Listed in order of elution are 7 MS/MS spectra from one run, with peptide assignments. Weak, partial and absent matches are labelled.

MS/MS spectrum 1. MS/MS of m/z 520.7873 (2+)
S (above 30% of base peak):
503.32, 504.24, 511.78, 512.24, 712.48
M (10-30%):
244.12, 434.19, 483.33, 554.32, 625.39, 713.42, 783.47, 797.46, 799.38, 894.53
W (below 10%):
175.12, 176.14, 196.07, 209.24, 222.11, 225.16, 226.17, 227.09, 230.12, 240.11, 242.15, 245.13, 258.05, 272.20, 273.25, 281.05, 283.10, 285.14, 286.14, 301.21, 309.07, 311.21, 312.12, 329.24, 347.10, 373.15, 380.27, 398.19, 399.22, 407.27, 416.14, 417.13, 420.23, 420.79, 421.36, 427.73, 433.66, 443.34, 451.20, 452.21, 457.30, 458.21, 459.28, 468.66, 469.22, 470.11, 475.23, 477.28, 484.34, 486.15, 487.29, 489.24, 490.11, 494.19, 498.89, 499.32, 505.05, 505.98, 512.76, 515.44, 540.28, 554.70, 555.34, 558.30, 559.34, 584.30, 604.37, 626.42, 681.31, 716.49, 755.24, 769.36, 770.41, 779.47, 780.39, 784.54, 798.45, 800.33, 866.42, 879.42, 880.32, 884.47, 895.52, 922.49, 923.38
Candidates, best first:
1. (+27.99)-KTASAAPAAPK | likely
2. K(+27.99)TASAAPAAPK | long shot
Localization is not certain.
Peak identities under the best match:
m/z 226.17: y(2)-H2O
m/z 230.12: a(2)
m/z 240.11: b(2)-H2O
m/z 244.12: y(2)
m/z 301.21: a(3)
m/z 311.21: b(3)-H2O
m/z 329.24: b(3)
m/z 398.19: b(4)-H2O
m/z 469.22: b(5)-H2O
m/z 470.11: b(5)-H2O+i
m/z 483.33: y(5)
m/z 484.34: y(5)+i
m/z 487.29: b(5)
m/z 511.78: prec-H2O²⁺
m/z 540.28: b(6)-H2O
m/z 554.32: y(6)
m/z 558.30: b(6)
m/z 625.39: y(7)
m/z 626.42: y(7)+i
m/z 712.48: y(8)
m/z 713.42: y(8)+i
m/z 779.47: b(9)-H2O
m/z 780.39: b(9)-NH3
m/z 783.47: y(9)
m/z 784.54: y(9)+i
m/z 797.46: b(9)
m/z 798.45: b(9)+i
m/z 884.47: y(10)
m/z 894.53: b(10)
m/z 895.52: b(10)+i

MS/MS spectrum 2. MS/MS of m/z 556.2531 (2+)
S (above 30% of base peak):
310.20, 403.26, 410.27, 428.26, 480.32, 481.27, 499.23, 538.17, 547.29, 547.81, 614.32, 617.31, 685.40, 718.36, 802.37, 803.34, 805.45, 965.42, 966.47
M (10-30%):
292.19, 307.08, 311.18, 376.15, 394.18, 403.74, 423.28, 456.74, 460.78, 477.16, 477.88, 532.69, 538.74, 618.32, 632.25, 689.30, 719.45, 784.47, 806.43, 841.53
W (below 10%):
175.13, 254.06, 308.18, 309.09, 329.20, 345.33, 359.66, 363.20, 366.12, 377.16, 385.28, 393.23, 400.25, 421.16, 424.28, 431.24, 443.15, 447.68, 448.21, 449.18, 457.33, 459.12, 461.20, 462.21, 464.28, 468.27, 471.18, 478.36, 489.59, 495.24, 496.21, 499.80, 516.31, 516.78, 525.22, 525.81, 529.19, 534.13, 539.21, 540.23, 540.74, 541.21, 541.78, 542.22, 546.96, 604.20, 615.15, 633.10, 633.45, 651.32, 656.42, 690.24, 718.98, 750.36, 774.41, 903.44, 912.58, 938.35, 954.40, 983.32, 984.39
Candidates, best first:
1. (+27.99)-YDSTHGIYK | very likely
Mods: formylation on the N-terminus; Elemental formula: C50H70N12O17; Monoisotopic mass: 1110.4982 Da; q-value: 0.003; Order not fixed by the main ion series: none
Peak identities:
m/z 292.19: y(2)-H2O
m/z 307.08: b(2)
m/z 309.09: y(5)²⁺
m/z 310.20: y(2)
m/z 366.12: a(3)
m/z 376.15: b(3)-H2O
m/z 394.18: b(3)
m/z 403.26: y(7)²⁺
m/z 423.28: y(3)
m/z 424.28: y(3)+i
m/z 460.78: y(8)²⁺
m/z 477.16: b(4)-H2O
m/z 480.32: y(4)
m/z 495.24: b(4)
m/z 547.29: prec-H2O²⁺
m/z 604.20: a(5)
m/z 617.31: y(5)
m/z 618.32: y(5)+i
m/z 632.25: b(5)
m/z 633.10: b(5)+i
m/z 689.30: b(6)
m/z 690.24: b(6)+i
m/z 718.36: y(6)
m/z 774.41: a(7)
m/z 802.37: b(7)
m/z 803.34: b(7)+i
m/z 805.45: y(7)
m/z 806.43: y(7)+i
m/z 903.44: y(8)-NH3
m/z 965.42: b(8)
m/z 966.47: b(8)+i

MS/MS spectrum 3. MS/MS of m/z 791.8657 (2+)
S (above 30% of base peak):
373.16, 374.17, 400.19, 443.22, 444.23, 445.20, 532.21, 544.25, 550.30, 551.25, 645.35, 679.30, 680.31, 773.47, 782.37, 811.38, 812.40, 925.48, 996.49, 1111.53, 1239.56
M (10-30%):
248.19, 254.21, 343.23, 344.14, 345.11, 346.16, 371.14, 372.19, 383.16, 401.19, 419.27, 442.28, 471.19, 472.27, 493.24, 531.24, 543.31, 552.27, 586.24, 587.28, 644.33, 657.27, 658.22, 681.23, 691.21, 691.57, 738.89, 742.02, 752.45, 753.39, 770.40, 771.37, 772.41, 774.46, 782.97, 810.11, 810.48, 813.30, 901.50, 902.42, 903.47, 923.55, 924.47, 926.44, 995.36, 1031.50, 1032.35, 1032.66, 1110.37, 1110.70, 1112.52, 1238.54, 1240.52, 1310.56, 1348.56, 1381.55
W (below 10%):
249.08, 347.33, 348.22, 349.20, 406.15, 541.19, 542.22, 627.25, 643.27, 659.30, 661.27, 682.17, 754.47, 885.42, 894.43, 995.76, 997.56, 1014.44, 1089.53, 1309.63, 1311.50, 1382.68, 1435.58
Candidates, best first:
1. VTAAQ(+0.98)DALMEGSGDSK picked at isotope +2 | very likely
Mods: deamidation on Q5; Elemental formula: C63H105N17O28S; Monoisotopic mass: 1579.7036 Da; Order not fixed by the main ion series: V1-A3, Q5-A7, D14-K16
Peak identities:
m/z 254.21: b(3)-H2O
m/z 343.23: b(4)
m/z 349.20: y(3)
m/z 406.15: y(4)
m/z 444.23: a(5)
m/z 493.24: y(5)
m/z 550.30: y(6)
m/z 661.27: y(7)-H2O
m/z 679.30: y(7)
m/z 753.39: b(8)-H2O
m/z 754.47: b(8)-H2O+i
m/z 771.37: b(8)
m/z 772.41: b(8)+i
m/z 810.48: y(8)
m/z 885.42: b(9)-NH3
m/z 902.42: b(9)
m/z 923.55: y(9)
m/z 1014.44: b(10)-NH3
m/z 1031.50: b(10)
m/z 1032.35: b(10)+i
m/z 1238.54: y(12)
m/z 1309.63: y(13)

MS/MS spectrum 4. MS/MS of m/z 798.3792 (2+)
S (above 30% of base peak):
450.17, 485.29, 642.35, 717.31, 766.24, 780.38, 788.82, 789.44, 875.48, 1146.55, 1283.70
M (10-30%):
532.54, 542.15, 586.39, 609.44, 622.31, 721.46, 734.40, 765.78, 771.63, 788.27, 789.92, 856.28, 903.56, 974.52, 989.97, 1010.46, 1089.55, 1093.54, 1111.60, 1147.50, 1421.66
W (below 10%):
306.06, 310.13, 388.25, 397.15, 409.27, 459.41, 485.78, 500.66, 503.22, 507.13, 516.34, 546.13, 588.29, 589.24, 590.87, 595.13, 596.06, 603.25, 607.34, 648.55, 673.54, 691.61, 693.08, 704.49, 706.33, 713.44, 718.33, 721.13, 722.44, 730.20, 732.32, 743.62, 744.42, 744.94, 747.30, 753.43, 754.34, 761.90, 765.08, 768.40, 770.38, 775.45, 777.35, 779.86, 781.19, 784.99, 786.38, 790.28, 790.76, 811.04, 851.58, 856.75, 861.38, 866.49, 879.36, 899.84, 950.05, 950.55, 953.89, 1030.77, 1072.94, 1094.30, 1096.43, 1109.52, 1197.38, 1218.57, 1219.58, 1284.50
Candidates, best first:
1. (+27.99)-NAVHGDVSAMTPGGVR | likely
Peak identities:
m/z 388.25: y(4)
m/z 450.17: b(4)
m/z 485.29: y(5)
m/z 507.13: b(5)
m/z 586.39: y(6)
m/z 622.31: b(6)
m/z 642.35: y(13)²⁺
m/z 717.31: y(7)
m/z 718.33: y(7)+i
m/z 721.46: b(7)
m/z 722.44: b(7)+i
m/z 770.38: y(8)-H2O
m/z 789.44: prec-H2O²⁺
m/z 861.38: b(9)-H2O
m/z 875.48: y(9)
m/z 879.36: b(9)
m/z 974.52: y(10)
m/z 1010.46: b(10)
m/z 1089.55: y(11)
m/z 1093.54: b(11)-H2O
m/z 1111.60: b(11)
m/z 1146.55: y(12)
m/z 1147.50: y(12)+i
m/z 1283.70: y(13)
m/z 1284.50: y(13)+i
m/z 1421.66: b(15)

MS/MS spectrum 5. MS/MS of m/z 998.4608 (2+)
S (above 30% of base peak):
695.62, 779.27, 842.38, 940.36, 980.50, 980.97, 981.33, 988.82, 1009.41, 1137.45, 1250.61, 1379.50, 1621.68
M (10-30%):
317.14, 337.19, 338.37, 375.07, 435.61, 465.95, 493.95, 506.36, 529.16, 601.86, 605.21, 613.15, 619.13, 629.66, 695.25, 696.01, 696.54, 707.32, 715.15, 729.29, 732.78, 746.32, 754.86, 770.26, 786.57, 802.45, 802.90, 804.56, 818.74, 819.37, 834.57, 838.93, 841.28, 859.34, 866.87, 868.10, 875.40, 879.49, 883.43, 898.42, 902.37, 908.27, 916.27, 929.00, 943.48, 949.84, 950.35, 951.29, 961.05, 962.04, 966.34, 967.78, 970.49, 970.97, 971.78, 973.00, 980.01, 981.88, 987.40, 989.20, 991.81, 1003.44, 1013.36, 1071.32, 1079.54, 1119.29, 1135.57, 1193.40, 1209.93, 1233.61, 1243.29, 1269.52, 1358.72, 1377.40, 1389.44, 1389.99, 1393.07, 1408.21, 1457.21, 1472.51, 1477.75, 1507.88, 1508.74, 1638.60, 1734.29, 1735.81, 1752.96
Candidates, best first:
1. FVQNQELQTC(+57.02)EFNNPK | near certain
Mods: carbamidomethylation on C10; Elemental formula: C86H130N24O29S; Monoisotopic mass: 1994.9156 Da; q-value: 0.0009; Specificity: one end was not made by the enzyme; Order not fixed by the main ion series: F1-V2, N4-Q5, C10-E11, F12-N13, N14-K16
Peak identities:
m/z 375.07: b(3)
m/z 619.13: y(5)
m/z 729.29: b(6)-NH3
m/z 746.32: b(6)
m/z 842.38: b(7)-NH3
m/z 859.34: b(7)
m/z 875.40: y(14)²⁺
m/z 908.27: y(7)
m/z 970.49: b(8)-NH3
m/z 987.40: b(8)
m/z 1009.41: y(8)
m/z 1137.45: y(9)
m/z 1250.61: y(10)
m/z 1379.50: y(11)
m/z 1621.68: y(13)
m/z 1638.60: b(13)

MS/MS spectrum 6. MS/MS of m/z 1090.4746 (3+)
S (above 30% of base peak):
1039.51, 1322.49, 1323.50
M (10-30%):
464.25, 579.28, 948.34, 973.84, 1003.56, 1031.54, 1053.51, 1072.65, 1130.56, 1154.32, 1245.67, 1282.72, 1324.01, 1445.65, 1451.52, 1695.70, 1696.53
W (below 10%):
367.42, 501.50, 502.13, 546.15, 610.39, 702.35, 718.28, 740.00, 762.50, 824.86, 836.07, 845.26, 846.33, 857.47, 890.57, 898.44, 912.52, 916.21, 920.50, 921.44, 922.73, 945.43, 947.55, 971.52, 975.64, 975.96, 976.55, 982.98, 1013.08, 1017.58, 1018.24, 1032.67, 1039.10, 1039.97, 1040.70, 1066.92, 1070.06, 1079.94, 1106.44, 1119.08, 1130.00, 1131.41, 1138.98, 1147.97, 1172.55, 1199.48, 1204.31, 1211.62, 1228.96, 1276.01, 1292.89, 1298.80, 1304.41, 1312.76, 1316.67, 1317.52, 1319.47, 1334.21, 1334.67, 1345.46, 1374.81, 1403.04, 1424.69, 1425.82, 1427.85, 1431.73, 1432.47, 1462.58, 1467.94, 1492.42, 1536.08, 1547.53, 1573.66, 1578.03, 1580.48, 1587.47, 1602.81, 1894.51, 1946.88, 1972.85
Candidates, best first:
1. KGTTQSDEALVDEAKDEEPADSEEDDFAAR picked at isotope +1 | near certain
Mods: none; Elemental formula: C133H206N36O60; Monoisotopic mass: 3267.4175 Da; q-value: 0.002; Order not fixed by the main ion series: K1-D7, A9-L10, P19-A20, S22-D25, F27-R30
Peak identities:
m/z 464.25: y(4)
m/z 579.28: y(5)
m/z 718.28: b(7)
m/z 948.34: y(17)²⁺
m/z 973.84: b(18)²⁺
m/z 1003.56: y(18)-H2O²⁺ or a(10)
m/z 1031.54: b(10)
m/z 1032.67: b(10)+i
m/z 1039.51: y(9)
m/z 1070.06: y(19)²⁺
m/z 1130.56: b(11)
m/z 1131.41: b(11)+i
m/z 1154.32: y(10)
m/z 1211.62: y(22)²⁺
m/z 1245.67: b(12)
m/z 1276.01: y(23)²⁺
m/z 1322.49: y(12)
m/z 1323.50: y(12)+i
m/z 1345.46: b(25)²⁺
m/z 1374.81: b(13)
m/z 1403.04: b(26)²⁺
m/z 1445.65: b(14)
m/z 1451.52: y(13)
m/z 1573.66: b(15)
m/z 1580.48: y(14)
m/z 1695.70: y(15)
m/z 1696.53: y(15)+i
m/z 1946.88: b(18)

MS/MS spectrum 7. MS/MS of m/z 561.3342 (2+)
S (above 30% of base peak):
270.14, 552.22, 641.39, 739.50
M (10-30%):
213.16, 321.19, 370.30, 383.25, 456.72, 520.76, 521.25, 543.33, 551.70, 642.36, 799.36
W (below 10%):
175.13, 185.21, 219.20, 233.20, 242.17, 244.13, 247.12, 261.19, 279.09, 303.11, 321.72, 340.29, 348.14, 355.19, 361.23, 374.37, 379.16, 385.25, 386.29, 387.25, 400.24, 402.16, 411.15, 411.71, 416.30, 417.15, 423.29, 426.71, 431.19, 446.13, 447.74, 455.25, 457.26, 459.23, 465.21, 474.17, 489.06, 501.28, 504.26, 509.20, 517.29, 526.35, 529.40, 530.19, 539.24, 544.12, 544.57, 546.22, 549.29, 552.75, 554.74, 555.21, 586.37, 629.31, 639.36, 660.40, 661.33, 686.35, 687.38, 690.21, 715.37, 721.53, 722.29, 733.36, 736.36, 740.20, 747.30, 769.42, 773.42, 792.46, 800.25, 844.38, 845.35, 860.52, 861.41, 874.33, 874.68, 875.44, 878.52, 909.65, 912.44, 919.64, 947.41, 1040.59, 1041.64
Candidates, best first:
1. (+27.99)-ALGLPLERPK | very likely
Mods: formylation on the N-terminus; Elemental formula: C51H88N14O14; Monoisotopic mass: 1120.6604 Da; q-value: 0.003; Order not fixed by the main ion series: A1-L2, P5-L6, P9-K10
Peak identities:
m/z 185.21: a(2)
m/z 213.16: b(2)
m/z 242.17: a(3)
m/z 244.13: y(2)
m/z 270.14: b(3)
m/z 355.19: a(4)
m/z 370.30: y(6)²⁺
m/z 383.25: b(4)
m/z 400.24: y(3)
m/z 529.40: y(4)
m/z 552.22: prec-H2O²⁺
m/z 739.50: y(6)
m/z 860.52: b(8)-H2O
m/z 878.52: b(8)
m/z 909.65: y(8)

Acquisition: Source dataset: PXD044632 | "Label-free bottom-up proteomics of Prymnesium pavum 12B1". The sample material stems from Prymnesium parvum. Conditions of this sample: strain: 12B1; material: lyophilized cell pellet; extract: tryptic peptides (urea/SDS lysate). Protein digestion was performed with trypsin. The measurements used Orbitrap Fusion as the mass spectrometer and CID for fragmentation. Fragment tolerance: 0.5 m/z.